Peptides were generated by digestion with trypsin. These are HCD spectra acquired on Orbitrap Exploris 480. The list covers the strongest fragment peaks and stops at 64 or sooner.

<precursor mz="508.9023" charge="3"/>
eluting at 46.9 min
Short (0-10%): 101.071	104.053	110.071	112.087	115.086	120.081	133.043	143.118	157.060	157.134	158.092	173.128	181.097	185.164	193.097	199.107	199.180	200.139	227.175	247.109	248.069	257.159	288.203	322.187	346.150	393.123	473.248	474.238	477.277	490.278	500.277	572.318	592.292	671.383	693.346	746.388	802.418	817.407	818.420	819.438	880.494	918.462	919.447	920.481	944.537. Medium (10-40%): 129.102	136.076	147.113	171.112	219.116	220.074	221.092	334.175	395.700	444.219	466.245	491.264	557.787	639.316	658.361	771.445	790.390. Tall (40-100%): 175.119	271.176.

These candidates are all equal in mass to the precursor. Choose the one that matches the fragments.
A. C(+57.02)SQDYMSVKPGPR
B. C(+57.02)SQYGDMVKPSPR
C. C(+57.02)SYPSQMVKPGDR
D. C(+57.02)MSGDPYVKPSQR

The answer is C. Matches among the b and y ions: 3 for A, 3 for B, 8 for C and 1 for D.

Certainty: secure, 99%
Peaks accounted for: [(101.07, "Imm-Q"), (104.05, "Imm-M"), (112.09, "Imm-R-NH3"), (133.04, "a1"), (136.08, "Imm-Y"), (158.09, "y1-NH3"), (175.12, "y1"), (220.07, "a2"), (248.07, "b2"), (393.12, "b3-H2O"), (444.22, "y4"), (557.79, "y10 2+"), (572.32, "y5"), (639.32, "y11 2+"), (671.38, "y6"), (802.42, "y7")]